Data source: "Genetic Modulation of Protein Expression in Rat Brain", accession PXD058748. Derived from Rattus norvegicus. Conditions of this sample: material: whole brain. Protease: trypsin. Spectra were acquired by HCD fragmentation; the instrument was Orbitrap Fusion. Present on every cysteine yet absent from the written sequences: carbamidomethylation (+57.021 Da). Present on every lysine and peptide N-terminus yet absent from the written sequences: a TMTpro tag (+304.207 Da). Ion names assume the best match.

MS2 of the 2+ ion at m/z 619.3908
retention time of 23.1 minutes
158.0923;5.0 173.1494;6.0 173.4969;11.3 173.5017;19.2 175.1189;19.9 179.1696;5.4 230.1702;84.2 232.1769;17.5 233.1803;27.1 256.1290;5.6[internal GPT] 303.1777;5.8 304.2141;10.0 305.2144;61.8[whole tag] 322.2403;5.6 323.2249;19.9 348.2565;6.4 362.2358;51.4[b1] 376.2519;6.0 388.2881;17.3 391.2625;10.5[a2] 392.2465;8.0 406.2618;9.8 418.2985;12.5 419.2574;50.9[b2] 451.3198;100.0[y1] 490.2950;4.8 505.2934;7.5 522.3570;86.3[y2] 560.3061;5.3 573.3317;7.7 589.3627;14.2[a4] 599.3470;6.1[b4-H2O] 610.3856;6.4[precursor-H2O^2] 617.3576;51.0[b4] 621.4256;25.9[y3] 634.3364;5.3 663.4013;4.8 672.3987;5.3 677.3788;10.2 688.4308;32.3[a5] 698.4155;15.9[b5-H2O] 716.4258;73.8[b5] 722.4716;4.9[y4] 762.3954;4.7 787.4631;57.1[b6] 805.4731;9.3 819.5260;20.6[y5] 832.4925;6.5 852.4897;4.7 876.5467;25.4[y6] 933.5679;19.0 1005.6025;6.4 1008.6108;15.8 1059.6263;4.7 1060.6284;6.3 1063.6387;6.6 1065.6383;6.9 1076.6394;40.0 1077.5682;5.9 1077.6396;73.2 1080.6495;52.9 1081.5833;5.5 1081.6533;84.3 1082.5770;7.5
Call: GGPTVAK (confidence 99%)
Error: -1.3 ppm | Bond coverage: 6 of 6 | Neutral mass: 1236.767 Da